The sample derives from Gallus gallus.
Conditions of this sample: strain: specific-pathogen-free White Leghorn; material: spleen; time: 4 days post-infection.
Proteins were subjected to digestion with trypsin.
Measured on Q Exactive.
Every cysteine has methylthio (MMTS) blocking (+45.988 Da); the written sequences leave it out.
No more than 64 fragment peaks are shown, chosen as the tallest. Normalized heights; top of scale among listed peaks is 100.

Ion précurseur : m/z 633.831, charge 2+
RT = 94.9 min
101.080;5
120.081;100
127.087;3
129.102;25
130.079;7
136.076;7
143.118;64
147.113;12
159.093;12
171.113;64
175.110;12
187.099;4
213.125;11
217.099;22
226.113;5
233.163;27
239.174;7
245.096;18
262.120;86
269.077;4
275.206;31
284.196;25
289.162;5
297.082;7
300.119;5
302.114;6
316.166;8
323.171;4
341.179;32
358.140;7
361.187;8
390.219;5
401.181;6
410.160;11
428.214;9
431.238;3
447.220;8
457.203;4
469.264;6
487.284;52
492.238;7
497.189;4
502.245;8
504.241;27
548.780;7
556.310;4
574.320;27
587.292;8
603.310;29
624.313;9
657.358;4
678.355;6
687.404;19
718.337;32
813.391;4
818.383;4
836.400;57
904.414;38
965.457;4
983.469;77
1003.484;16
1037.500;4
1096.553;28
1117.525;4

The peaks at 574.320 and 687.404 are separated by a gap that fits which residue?
Difference 113.084, in line with leucine or isoleucine (L/I) (residue mass 113.084).

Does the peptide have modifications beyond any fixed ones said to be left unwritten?
None to report.

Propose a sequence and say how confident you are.
AVIFCLSPDKK, probability 0.99

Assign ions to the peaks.
147.113 y1; 275.206 y2; 487.284 y4; 574.320 y5; 687.404 y6; 836.400 y7; 983.469 y8; 492.238 y8²⁺; 1096.553 y9; 548.780 y9²⁺; 171.113 b2; 284.196 b3; 129.102 y1-H2O; 556.310 y5-H2O; 818.383 y7-H2O; 965.457 y8-H2O; 143.118 a2; 300.119 int(SPD); 341.179 int(PDK); 428.214 int(SPDK); 497.189 int(FCLS); 120.081 imm. F